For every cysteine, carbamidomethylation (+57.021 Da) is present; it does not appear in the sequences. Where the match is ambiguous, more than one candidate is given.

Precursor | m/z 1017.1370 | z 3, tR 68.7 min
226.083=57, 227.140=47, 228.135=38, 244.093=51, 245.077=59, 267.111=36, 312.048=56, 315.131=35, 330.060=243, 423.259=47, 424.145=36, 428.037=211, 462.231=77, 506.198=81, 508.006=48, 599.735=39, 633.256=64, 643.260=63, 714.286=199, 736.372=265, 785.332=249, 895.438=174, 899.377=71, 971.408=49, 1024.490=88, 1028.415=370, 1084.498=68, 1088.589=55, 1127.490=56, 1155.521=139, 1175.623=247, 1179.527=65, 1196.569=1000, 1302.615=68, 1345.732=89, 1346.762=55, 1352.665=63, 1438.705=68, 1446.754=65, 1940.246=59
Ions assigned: y3 +YLK = 423.26, y7 = 895.44, y8 +E = 1024.49, y12 = 1438.71, b6 = 643.26, b7 +A = 714.29, b8 +A = 785.33, b9 +N = 899.38, b10 +E = 1028.42, b11 +V = 1127.49, b10-NH3++ = 506.20, internal-ANE = 315.13
Proposed sequence: HM(ox)TADAAANEVIDGQATALEELDDEYLK (0.90)
Modifications: oxidation on M2 | Molecular formula: C128H201N33O51S | Monoisotopic mass: 3048.3870 Da | Precursor mass error: +0.7 ppm | Matched intensity: 31% | Precursor neutral mass: 3048.389 Da | Order taken from the database: H1-A6, I12-A16, T17-E20, L22-E25, Y26-K28

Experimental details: Cleavage enzyme: trypsin.